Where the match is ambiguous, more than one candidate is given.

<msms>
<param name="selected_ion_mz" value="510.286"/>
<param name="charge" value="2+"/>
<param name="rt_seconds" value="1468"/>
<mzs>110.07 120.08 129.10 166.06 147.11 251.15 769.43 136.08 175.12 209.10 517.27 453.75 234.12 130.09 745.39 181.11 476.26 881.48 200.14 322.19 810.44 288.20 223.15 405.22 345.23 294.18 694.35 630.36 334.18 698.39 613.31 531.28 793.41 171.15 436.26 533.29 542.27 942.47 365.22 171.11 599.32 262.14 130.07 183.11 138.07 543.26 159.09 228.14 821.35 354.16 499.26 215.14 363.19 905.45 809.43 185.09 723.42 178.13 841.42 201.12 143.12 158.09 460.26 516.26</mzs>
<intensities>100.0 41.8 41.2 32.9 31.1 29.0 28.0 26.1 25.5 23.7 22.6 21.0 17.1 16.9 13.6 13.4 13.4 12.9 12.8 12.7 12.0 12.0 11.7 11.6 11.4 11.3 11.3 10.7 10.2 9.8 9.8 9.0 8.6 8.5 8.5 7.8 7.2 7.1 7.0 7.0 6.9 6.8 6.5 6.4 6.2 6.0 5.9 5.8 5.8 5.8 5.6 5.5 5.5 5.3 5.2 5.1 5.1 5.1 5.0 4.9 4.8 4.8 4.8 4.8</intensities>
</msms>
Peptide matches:
- IHAVYAAFK - 99%
Modifications: none; Formula: C50H74N12O11; Bond coverage: 8 of 8; Residues the ladder does not order: none
Ion assignments: 147.11 [y1+]; 294.18 [y2+]; 365.22 [y3+]; 436.26 [y4+]; 599.32 [y5+]; 698.39 [y6+]; 769.43 [y7+]; 453.75 [y8++]; 251.15 [b2+]; 322.19 [b3+]; 129.10 [y1-H2O+]; 130.09 [y1-NH3+]; 223.15 [a2+]; 143.12 [int. AV-CO]; 171.11 [int. AV]; 181.11 [int. HA-CO]; 209.10 [int. HA]; 334.18 [int. AVY]; 405.22 [int. AVYA]; 110.07 [immonium H]; 120.08 [immonium F]; 136.08 [immonium Y]

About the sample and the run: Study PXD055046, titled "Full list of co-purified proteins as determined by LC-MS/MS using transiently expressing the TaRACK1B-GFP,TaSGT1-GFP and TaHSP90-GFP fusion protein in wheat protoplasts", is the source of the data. The sample material stems from Triticum aestivum. The sample: material: protoplasts; genotype: transient expression of TaSGT1-GFP; treatment: bait TaSGT1-GFP; time: 16 h after transfection; extract: immunoprecipitation eluate. Enzymatic digestion was performed using trypsin. Spectra were acquired by HCD fragmentation.